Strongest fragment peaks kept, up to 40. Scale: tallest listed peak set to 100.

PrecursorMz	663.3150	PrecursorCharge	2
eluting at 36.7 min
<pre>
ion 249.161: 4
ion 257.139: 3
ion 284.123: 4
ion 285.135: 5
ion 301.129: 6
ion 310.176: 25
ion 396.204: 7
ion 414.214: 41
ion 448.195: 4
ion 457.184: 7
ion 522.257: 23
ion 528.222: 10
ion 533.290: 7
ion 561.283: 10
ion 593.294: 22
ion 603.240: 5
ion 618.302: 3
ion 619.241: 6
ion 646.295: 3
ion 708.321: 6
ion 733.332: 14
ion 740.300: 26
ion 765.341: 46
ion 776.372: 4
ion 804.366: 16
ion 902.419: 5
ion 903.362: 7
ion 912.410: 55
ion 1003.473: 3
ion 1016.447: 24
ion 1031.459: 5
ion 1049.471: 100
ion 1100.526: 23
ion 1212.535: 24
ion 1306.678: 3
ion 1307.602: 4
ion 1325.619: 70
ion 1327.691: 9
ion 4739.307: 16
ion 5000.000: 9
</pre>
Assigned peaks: 249.161 = a2 | 257.139 = int. HF-28 | 284.123 = int. DAP | 285.135 = int. HF | 301.129 = int. YH | 310.176 = y2 | 396.204 = b3-18 | 414.214 = b3 | 448.195 = y8-17^2+ | 457.184 = int. HFGD | 522.257 = y4 | 533.290 = a4 | 561.283 = b4 | 593.294 = y5 | 618.302 = b5 | 708.321 = y6 | 733.332 = b6 | 765.341 = y7 | 776.372 = a7 | 804.366 = b7 | 912.410 = y8 | 1016.447 = b9 | 1031.459 = y9-18 | 1049.471 = y9 | 1212.535 = y10 | 1325.619 = p
Possible peptides:
1. LYHFGDAPDYK	confident
Elemental formula: C63H84N14O18
Mass error: +5.0 ppm
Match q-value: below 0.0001
Protein: glutathione transferase (XAT740_LOCUS49248, A0A816BSQ1)
Protein positions: 36-46
Precursor neutral mass: 1324.615 Da
Order not shown by the fragments: P8-D9, Y10-K11

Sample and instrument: The biological material was derived from Adineta vaga. Digestion protease: trypsin. Run on timsTOF Pro.